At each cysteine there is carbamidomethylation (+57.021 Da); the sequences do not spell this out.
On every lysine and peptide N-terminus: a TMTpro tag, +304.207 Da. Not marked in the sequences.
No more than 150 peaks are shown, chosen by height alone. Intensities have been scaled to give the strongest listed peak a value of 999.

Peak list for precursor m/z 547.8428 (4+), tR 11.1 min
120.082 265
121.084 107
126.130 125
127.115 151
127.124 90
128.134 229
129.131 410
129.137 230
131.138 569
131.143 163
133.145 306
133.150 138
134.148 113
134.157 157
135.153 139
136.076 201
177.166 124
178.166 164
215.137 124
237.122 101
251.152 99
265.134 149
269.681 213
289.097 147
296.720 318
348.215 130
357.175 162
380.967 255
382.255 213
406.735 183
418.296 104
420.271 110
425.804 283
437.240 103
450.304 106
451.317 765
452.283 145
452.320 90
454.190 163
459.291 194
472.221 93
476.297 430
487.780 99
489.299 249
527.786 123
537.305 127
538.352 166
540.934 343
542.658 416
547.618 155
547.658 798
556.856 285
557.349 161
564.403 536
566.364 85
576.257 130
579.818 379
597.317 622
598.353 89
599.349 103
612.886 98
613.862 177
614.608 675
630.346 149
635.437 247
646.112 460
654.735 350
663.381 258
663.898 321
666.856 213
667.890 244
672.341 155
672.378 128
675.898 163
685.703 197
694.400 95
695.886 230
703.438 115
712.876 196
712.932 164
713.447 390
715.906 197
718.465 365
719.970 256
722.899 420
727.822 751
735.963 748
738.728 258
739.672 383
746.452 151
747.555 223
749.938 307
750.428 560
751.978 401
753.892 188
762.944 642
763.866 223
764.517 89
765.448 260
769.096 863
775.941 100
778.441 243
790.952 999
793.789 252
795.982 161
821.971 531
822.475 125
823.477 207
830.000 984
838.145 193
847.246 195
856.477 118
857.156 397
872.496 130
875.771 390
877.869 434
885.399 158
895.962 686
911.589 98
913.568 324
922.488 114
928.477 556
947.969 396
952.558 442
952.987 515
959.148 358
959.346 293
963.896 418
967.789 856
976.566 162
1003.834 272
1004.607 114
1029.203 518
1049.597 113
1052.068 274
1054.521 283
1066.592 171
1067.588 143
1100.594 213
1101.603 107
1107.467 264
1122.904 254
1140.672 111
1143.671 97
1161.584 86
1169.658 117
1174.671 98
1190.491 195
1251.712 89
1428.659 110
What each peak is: imm F = 120.08, reporter ion = 126.13, reporter ion = 127.12, reporter ion = 128.13, reporter ion = 129.13, reporter ion = 129.14, reporter ion = 131.14, reporter ion = 131.14, reporter ion = 133.15, reporter ion = 133.15, reporter ion = 134.15, reporter ion = 134.16, reporter ion = 135.15, y4^2+ = 382.26, b1 = 418.30, b2^2+ = 425.80, y1 = 451.32, y1 iso1 = 452.32, b4^2+ = 556.86, y2 = 564.40, y3 = 635.44, b6^2+ = 663.90, b7^2+ = 713.45, y8-NH3 = 1174.67
Assignment: IKFDDVVQAIK, 90%
Modifications: only the fixed ones
Error: -1.3 ppm
Share of listed intensity explained: 16%
Cleavages seen: 8 of 10
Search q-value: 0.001
Source protein: 1-phosphatidylinositol 4,5-bisphosphate phosphodiesterase gamma-2 (PLCG2, P16885)
Observed mass: 2187.342 Da

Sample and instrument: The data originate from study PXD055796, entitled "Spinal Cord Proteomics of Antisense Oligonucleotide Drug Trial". Organism of origin: Homo sapiens. Recorded for this sample: run type: fraction series; material: spinal cord tissue; extract: high-pH reversed-phase peptide fraction; fraction: 28. The digestion used trypsin. Acquisition details: instrument Orbitrap Astral, fragmentation HCD.